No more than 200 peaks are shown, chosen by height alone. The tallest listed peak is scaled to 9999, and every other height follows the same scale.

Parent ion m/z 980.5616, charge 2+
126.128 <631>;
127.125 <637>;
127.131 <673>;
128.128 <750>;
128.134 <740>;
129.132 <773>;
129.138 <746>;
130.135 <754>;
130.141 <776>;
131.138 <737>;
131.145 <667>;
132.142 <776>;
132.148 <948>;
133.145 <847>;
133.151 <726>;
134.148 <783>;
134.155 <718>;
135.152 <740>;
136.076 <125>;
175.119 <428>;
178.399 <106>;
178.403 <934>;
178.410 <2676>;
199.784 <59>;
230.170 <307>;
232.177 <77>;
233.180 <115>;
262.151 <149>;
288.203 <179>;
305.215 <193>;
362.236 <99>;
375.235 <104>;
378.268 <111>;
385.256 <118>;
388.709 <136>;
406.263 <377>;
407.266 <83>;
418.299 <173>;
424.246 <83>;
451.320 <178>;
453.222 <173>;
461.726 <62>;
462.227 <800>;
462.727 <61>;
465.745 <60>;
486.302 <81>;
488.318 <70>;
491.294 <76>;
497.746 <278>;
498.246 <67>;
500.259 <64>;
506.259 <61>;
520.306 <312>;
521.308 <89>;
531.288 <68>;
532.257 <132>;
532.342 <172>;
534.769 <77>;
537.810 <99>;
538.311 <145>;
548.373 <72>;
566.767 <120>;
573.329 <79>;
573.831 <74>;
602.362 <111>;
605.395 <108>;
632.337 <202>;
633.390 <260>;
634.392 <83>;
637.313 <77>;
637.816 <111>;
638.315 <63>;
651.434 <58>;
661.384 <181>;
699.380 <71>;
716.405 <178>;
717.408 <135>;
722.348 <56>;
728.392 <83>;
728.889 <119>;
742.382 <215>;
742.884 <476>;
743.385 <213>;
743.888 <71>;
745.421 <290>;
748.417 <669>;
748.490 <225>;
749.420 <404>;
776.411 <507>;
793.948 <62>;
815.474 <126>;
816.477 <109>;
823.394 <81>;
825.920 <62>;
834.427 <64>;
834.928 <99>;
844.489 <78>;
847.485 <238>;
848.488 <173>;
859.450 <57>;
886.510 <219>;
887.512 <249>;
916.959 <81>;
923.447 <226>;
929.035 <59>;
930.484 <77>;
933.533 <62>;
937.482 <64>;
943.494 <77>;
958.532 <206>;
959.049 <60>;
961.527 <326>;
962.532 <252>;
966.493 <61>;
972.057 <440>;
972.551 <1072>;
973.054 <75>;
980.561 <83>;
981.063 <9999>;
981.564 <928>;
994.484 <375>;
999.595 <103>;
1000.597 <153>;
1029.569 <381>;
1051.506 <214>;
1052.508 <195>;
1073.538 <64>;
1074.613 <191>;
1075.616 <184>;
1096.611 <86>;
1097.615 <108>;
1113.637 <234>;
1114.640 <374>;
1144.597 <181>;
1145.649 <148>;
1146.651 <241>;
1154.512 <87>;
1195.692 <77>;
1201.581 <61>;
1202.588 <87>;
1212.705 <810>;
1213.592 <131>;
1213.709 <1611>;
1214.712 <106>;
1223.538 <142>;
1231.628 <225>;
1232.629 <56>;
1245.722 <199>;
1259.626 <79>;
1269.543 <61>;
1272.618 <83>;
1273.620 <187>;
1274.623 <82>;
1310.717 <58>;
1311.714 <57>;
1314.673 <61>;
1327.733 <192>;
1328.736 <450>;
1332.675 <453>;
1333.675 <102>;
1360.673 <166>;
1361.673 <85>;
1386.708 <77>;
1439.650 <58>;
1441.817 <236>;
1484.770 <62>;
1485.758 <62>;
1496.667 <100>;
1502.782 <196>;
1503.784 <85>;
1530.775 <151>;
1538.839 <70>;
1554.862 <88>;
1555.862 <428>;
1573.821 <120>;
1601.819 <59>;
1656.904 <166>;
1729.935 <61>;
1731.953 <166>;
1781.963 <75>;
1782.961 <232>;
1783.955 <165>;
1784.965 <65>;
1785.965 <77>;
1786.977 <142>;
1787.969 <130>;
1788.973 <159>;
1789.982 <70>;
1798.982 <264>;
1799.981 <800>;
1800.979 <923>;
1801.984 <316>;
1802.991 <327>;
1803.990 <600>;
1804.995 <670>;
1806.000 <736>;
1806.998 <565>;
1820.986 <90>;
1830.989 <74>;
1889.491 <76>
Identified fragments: 175.119 y1 +R, 262.151 y2 +S, 375.235 y3 +L, 488.318 y4 +L, 602.362 y5 +N, 716.405 y6 +N, 815.474 y7 +V, 886.510 y8 +A, 999.595 y9 +L, 1113.637 y10 +N, 1212.705 y11 +V, 1327.733 y12 +D, 1554.862 y14 +NL, 406.263 b1 +(+304.21)-T, 520.306 b2 +N, 633.390 b3 +L, 748.417 b4 +D, 847.485 b5 +V, 961.527 b6 +N, 1074.613 b7 +L, 1145.649 b8 +A, 699.380 y6-NH3, 491.294 y9-H2O++, 1096.611 y10-NH3, 1310.717 y12-NH3, 378.268 a1, 605.395 a3, 933.533 a6, 972.057 parent-NH3++, 980.561 parent++, 305.215 whole tag, 126.128 reporter ion, 127.125 reporter ion, 127.131 reporter ion, 128.128 reporter ion, 128.134 reporter ion, 129.132 reporter ion, 129.138 reporter ion, 130.135 reporter ion, 130.141 reporter ion, 131.138 reporter ion, 131.145 reporter ion, 132.142 reporter ion, 132.148 reporter ion, 133.145 reporter ion, 133.151 reporter ion, 134.148 reporter ion, 134.155 reporter ion, 135.152 reporter ion, 407.266 b1 iso1, 521.308 b2 iso1, 634.392 b3 iso1, 717.408 y6 iso1, 749.420 b4 iso1, 816.477 y7 iso1, 848.488 b5 iso1, 962.532 b6 iso1, 1075.616 b7 iso1, 1097.615 y10-NH3 iso1, 1311.714 y12-NH3 iso1
Hits:
* (+304.21)-TNLDVNLAVNNLLSR (confidence 0.99)
Calculated mass: 1959.1074 Da
Precursor mass error: +0.6 ppm
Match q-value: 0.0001
Organism: Homo sapiens
Measured neutral mass: 1959.109 Da
Residues whose order the peaks leave open: none

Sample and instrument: Species sampled: Homo sapiens. Peptides were produced with trypsin as the protease. The fragmentation method was HCD, and the measurements were made on Orbitrap Fusion Lumos.